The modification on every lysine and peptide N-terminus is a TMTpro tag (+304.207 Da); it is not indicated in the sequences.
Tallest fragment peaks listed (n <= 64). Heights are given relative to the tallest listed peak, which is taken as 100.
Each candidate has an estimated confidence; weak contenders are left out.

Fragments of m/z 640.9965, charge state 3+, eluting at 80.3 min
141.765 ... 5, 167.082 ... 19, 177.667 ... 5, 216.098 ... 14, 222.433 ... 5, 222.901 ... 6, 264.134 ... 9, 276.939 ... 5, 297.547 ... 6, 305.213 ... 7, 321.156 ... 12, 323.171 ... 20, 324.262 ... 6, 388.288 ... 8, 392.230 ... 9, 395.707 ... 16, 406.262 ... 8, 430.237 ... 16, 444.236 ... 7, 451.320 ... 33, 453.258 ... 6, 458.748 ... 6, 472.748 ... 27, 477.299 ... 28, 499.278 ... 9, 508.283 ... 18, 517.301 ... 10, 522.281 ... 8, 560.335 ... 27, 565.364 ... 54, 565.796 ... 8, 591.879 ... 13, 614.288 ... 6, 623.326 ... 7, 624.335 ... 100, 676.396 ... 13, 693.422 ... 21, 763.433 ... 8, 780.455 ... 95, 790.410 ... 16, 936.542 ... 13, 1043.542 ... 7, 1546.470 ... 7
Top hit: TAM(+15.99)PS(+79.97)PGVSQNK (99%)
Mods: oxidation on M3 and phosphorylation on S5; Elemental formula: C66[13C]14H136N17[15N]4O28PS; Monoisotopic mass: 1919.9673 Da; Mass error: +0.2 ppm; Share of listed intensity explained: 63%; Protein: B-cell CLL/lymphoma 9-like protein (BCL9L, Q86UU0); Organism: Homo sapiens; Order not fixed by the main ion series: P4-S5, G7-V8
Labelled peaks: 451.320 -> y1; 565.364 -> y2; 693.422 -> y3; 780.455 -> y4; 936.542 -> y6; 517.301 -> y7(2+); 406.262 -> b1; 477.299 -> b2; 624.335 -> b3; 676.396 -> y3-NH3; 763.433 -> y4-NH3; 560.335 -> b3-CH4SO; 790.410 -> b5-H3PO4; 1043.542 -> b8-H3PO4; 216.098 -> internal SQ; 305.213 -> cleaved tag

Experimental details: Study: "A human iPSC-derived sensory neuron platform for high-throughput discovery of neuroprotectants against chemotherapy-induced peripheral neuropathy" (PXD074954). The sample derives from Homo sapiens. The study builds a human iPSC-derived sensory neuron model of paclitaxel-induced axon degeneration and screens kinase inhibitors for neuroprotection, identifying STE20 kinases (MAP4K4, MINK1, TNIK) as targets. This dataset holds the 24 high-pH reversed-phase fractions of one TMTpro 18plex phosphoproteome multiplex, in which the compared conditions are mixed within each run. Sample details: run type: fraction series; extract: Fe-NTA phosphopeptide enrichment; fraction: 1. Protein cleavage by trypsin. Instrument = Orbitrap Ascend; fragmentation = HCD.